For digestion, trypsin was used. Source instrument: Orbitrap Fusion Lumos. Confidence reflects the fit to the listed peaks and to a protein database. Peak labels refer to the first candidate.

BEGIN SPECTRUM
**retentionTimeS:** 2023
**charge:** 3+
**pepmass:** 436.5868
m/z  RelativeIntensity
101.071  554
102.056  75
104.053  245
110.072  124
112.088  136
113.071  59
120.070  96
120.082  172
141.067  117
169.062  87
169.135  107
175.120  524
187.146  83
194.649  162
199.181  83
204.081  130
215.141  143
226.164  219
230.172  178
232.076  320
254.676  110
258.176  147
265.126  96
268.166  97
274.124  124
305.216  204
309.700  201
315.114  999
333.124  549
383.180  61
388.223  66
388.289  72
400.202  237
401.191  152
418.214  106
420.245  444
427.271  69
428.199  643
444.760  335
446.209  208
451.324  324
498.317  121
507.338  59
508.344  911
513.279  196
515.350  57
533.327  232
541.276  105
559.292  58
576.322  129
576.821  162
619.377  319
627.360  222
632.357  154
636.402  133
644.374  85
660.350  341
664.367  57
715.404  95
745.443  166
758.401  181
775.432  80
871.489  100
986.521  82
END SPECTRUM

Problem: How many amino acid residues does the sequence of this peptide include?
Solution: Number of residues: 8.

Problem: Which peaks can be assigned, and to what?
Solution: 175.12 is y1; 515.35 is y4; 258.18 is y4^2; 644.37 is y5; 775.43 is y6; 388.22 is y6^2; 444.76 is y7^2; 420.25 is b1; 533.33 is b2; 664.37 is b3; 427.27 is y3-17; 498.32 is y4-17; 627.36 is y5-17; 758.40 is y6-17; 871.49 is y7-17; 102.06 is imm E; 104.05 is imm M; 112.09 is imm R-17; 305.22 is intact tag

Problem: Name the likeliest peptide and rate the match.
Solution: [TMTpro]-DLMEAIRR
Est. probability: 0.99

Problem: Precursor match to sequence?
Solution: The deviation from the calculated m/z of 436.5857 is +2.6 ppm.